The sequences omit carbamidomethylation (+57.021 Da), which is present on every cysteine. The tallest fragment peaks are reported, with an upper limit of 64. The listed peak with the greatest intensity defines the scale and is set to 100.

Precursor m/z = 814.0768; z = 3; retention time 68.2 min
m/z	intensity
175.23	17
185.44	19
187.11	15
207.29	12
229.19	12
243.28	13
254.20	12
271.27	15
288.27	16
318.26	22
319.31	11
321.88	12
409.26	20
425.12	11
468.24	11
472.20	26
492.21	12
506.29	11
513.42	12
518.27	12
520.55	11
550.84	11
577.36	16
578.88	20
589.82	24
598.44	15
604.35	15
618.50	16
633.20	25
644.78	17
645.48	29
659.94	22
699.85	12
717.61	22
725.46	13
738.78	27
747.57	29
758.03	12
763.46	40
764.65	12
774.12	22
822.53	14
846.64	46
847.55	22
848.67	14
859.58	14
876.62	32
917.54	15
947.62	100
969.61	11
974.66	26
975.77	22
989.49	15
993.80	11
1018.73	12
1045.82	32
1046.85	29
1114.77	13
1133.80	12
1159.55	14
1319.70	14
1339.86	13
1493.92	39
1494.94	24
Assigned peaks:
175.23 → y1
271.27 → y2-NH3
288.27 → y2
633.20 → b12(2+)
645.48 → y5
747.57 → y13(2+)
763.46 → b7
764.65 → b7 isotope
774.12 → y14-H2O(2+)
859.58 → b8-NH3
876.62 → b8
947.62 → b9
974.66 → y8
1045.82 → y9
1133.80 → b21(2+)
1339.86 → y11
1493.92 → y13
1494.94 → y13 isotope
Possible identities:
1. HNINVNAIAPGYMATNNTQQLR - good
Theoretical neutral mass: 2439.2077 Da | Mass error: +0.3 ppm | Bond coverage: 10 of 21 | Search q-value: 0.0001

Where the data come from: For digestion, trypsin was used. Peptide fragmentation: HCD. MS2 resolution: low (0.5 m/z tolerance).